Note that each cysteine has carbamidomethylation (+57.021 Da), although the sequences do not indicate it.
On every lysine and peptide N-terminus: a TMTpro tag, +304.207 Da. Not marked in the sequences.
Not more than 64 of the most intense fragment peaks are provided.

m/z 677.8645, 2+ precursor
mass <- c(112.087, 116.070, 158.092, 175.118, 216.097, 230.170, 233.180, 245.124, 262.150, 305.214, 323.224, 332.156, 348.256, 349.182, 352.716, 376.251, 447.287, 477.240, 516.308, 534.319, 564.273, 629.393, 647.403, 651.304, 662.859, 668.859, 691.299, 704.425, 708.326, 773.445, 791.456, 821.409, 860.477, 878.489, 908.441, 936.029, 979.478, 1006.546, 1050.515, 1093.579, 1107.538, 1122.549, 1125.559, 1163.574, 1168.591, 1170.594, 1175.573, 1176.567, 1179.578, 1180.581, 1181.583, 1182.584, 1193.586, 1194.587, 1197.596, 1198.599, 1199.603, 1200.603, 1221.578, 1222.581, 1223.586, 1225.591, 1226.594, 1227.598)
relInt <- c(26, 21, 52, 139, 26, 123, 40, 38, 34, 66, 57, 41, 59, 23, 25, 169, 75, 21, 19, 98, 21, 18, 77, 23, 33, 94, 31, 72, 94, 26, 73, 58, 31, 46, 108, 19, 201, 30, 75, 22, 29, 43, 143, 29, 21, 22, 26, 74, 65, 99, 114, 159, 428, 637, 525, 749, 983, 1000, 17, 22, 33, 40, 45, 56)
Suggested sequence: AASLGSSQSSR 99%
Calculated monoisotopic mass: 1353.7173 Da
Precursor mass error: -2.1 ppm
Matched intensity: 25%
Bond coverage: 10 of 10
Organism: Homo sapiens
Measured neutral mass: 1353.714 Da
Stretches of unproven order: none
Interpreted peaks: 979.478 y10, 376.251 b1, 175.118 y1, 908.441 y9, 534.319 b3, 668.859 precursor-H2O++, 708.326 y7, 647.403 b4, 447.287 b2, 791.456 b6, 704.425 b5, 305.214 cleaved tag, 348.256 a1, 821.409 y8, 158.092 y1-NH3, 878.489 b7, 332.156 y3-NH3, 245.124 y2-NH3, 262.150 y2, 860.477 b7-H2O, 691.299 y7-NH3, 1006.546 b8, 1163.574 b10-NH3, 112.087 immonium R-NH3, 773.445 b6-H2O, 651.304 y6, 349.182 y3, 1093.579 b9, 477.240 y4, 564.273 y5, 516.308 b3-H2O, 629.393 b4-H2O

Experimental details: Species of origin: Homo sapiens. Digestion enzyme: trypsin. Spectra from Orbitrap Exploris 480, fragmentation method HCD.